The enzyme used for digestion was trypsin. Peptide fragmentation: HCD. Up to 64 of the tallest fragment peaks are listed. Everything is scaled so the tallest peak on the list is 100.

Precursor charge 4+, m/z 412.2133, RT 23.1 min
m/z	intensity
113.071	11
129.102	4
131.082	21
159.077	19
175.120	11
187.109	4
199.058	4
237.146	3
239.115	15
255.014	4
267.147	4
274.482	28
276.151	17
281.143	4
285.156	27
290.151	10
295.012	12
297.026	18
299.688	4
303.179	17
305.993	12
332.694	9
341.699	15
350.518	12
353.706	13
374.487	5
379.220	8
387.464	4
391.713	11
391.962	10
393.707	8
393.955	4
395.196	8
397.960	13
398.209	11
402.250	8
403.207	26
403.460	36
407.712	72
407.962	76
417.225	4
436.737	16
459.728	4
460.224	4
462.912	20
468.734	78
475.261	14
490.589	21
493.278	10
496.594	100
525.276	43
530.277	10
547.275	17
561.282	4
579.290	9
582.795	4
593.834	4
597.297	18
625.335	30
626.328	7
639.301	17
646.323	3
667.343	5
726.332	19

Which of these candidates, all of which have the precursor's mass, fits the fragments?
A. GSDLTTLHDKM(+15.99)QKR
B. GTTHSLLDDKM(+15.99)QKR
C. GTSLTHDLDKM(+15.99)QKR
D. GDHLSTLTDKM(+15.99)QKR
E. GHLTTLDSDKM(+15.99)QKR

B, which is GTTHSLLDDKM(+15.99)QKR.

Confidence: 99%
Labelled peaks: 131.082 -> a2, 159.077 -> b2, 175.120 -> y1, 239.115 -> internal TH, 274.482 -> y6^3, 281.143 -> y4-17^2, 290.151 -> b6-18^2, 350.518 -> y8^3, 353.706 -> y5^2, 397.960 -> y13^4, 398.209 -> y13^4 iso1, 407.712 -> precursor-18^4, 407.962 -> precursor-17^4, 417.225 -> y10^3, 436.737 -> y7-64^2, 459.728 -> y7-18^2, 460.224 -> y7-17^2, 462.912 -> y11^3, 468.734 -> y7^2, 493.278 -> y8-64^2, 496.594 -> y12^3, 525.276 -> y8^2, 530.277 -> y13^3, 561.282 -> y4-17, 579.290 -> b6-18, 597.297 -> b6, 625.335 -> y10^2